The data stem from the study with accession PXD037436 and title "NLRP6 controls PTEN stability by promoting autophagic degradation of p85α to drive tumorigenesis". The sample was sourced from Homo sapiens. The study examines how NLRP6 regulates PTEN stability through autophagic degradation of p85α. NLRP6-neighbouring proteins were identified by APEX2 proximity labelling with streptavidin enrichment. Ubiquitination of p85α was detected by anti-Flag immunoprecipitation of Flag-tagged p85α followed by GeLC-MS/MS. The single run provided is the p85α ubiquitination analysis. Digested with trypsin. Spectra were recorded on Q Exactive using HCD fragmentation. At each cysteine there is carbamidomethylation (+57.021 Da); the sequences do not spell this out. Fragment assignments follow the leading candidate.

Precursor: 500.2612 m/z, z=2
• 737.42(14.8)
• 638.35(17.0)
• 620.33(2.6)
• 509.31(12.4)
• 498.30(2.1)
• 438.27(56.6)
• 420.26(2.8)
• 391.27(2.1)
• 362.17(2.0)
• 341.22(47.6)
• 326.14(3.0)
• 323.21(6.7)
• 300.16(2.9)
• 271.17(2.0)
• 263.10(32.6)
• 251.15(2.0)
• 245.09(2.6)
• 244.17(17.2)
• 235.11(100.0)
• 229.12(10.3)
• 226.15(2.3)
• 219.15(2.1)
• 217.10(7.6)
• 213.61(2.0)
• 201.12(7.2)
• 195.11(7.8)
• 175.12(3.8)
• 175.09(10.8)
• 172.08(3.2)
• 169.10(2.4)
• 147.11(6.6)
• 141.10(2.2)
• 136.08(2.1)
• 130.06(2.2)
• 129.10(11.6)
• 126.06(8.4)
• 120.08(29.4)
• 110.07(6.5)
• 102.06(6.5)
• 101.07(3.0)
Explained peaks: y1 +K = 147.11; y2 +P = 244.17; y3 +P = 341.22; y4 +P = 438.27; y5 +A = 509.31; y6 +E = 638.35; y7 +V = 737.42; b2 +DF = 263.10; b3 +V = 362.17; y1-H2O = 129.10; y2-H2O = 226.15; y3-H2O = 323.21; y4-H2O = 420.26; b2-H2O = 245.09; a2 = 235.11; internal-AP-CO = 141.10; internal-AP = 169.10; internal-PP = 195.11; internal-VE-CO = 201.12; internal-VE = 229.12; internal-VEA = 300.16; E immonium = 102.06; F immonium = 120.08
Assignment: DFVEAPPPK
Reliability: 0.99
Runners-up: none
PTMs: none
Elemental formula: C47H70N10O14
Calculated monoisotopic mass: 998.5073 Da
Mass error: +0.5 ppm
Matched intensity: 86%
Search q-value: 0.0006
Protein: La-related protein 1 (LARP1, Q6PKG0)
Protein positions: 115-123
Species: Homo sapiens